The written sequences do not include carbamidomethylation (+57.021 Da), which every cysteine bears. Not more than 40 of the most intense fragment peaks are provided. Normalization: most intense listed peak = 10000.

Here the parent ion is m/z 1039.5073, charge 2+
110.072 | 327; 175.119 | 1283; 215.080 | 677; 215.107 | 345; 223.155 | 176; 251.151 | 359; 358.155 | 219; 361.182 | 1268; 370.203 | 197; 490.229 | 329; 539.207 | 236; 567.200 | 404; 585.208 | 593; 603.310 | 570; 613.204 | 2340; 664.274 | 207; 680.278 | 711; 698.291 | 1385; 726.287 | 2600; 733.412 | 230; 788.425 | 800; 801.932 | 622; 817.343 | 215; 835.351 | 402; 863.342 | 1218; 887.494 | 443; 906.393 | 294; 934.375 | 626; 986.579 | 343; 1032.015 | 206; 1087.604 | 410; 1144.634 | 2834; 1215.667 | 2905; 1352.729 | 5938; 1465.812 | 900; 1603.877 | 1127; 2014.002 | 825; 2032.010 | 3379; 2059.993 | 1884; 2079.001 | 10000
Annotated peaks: 110.07 (imm(H)) | 175.12 (y1) | 223.16 (HI-CO internal) | 251.15 (HI internal) | 361.18 (y3) | 490.23 (y4) | 585.21 (a6) | 603.31 (y5) | 613.20 (b6) | 698.29 (a7) | 726.29 (b7) | 733.41 (y14^2) | 788.43 (y7) | 801.93 (y15^2) | 835.35 (a8) | 863.34 (b8) | 887.49 (y8) | 906.39 (a9) | 934.38 (b9) | 1087.60 (y10) | 1144.63 (y11) | 1215.67 (y12) | 1352.73 (y13) | 1465.81 (y14)
Plausible peptides:
- [Formyl]-MSGGDHIHAGTVVGKLEGER - 0.55
- MS[Formyl]GGDHIHAGTVVGKLEGER - 0.35

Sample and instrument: Species of origin: Brachypodium distachyon. The sample: material: leaf; health: healthy; extract: co-immunoprecipitation eluate, in-gel trypsin digest. Peptides were generated by digestion with trypsin. The mass spectrometer was Q Exactive HF. Charge deconvolution was applied to those fragments whose charge was readable.